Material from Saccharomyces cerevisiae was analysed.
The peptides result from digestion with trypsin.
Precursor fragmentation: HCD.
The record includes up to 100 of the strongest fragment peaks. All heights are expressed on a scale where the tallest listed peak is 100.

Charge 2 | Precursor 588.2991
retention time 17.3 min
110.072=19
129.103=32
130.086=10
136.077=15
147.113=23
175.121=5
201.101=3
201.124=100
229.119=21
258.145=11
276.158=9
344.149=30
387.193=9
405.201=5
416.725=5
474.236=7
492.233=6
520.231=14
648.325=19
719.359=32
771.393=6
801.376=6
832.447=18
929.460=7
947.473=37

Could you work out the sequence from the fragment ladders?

Precursor m/z = 588.2991, charge = 2+, neutral mass = 1174.584 Da.

With water plus a proton (19.018) as the starting point, the y ladder from the C-terminus reads:
y1 147.113: +128.095 = K
y2 276.158: +129.045 = E
y3 405.201: +129.043 = E
y4 520.231: +115.030 = D
y5 648.325: +128.094 = K
y6 719.359: +71.034 = A
y7 832.447: +113.088 = L/I
y8 947.473: +115.026 = D
Remaining mass between the last y ion and MH+: 228.12 = a gap that fits D + L/I, or E + V (order open)

The b ions, taken from the N-terminus, build up from a proton (1.007):
b2 229.119: +228.112 = a gap that fits D + L/I, or E + V, or M + P (order open)
b3 344.149: +115.030 = D
b? 771.393: +427.244 = a stretch of undetermined residues
MH+ less water exceeds the last b ion by 386.19, corresponding to a stretch of undetermined residues

The steps fix <228.112>DLAKDEEK, where a mass stands for residues that they leave open. L stands for leucine or isoleucine, which have the same mass.

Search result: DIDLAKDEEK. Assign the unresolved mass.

228.112 = DI (calculated 228.111)
Whole peptide: calculated 1174.572 Da, measured 1174.584.

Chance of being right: 99%
Assignments:
- 129.103: y1-H2O
- 130.086: y1-NH3
- 147.113: y1
- 201.124: a2
- 229.119: b2
- 258.145: y2-H2O
- 276.158: y2
- 344.149: b3
- 387.193: y3-H2O
- 405.201: y3
- 416.725: y7²⁺
- 474.236: y8²⁺
- 520.231: y4
- 648.325: y5
- 719.359: y6
- 771.393: b7
- 832.447: y7
- 929.460: y8-H2O
- 947.473: y8